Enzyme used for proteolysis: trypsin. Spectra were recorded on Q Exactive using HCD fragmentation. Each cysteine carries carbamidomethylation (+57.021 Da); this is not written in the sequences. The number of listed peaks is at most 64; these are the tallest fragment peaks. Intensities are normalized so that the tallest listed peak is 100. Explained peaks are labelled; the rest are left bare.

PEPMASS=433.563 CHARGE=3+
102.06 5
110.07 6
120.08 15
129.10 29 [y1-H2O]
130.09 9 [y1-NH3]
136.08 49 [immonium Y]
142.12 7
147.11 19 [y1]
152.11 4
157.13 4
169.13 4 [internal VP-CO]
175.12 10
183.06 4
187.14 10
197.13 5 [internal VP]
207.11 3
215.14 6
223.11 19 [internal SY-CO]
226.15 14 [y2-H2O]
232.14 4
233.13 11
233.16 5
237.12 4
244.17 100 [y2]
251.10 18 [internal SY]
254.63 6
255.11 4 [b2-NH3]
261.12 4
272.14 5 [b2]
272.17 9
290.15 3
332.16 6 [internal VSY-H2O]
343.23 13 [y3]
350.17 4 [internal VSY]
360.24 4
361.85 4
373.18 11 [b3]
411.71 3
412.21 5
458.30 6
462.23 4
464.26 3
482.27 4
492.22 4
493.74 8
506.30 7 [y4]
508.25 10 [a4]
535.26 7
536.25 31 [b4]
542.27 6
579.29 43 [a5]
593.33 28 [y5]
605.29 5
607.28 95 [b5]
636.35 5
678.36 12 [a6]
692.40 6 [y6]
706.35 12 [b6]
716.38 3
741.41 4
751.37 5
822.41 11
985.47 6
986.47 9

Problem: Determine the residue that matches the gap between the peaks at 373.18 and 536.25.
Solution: Subtraction gives 163.07, which matches the residue mass of tyrosine (Y) (163.06).

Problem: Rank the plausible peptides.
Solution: DRTYAVSYVPK
P(correct): 99%
Could also be: none found

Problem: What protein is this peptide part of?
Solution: Filamin-C (FLNC, Q14315), residues 333 to 343.

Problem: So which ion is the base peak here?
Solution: m/z 244.17, ion y2, the last 2 residues (PK), charge 1+.

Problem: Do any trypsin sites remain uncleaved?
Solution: It contains 1, located after R2.

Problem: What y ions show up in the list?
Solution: y1, y2, y3, y4, y5 and y6.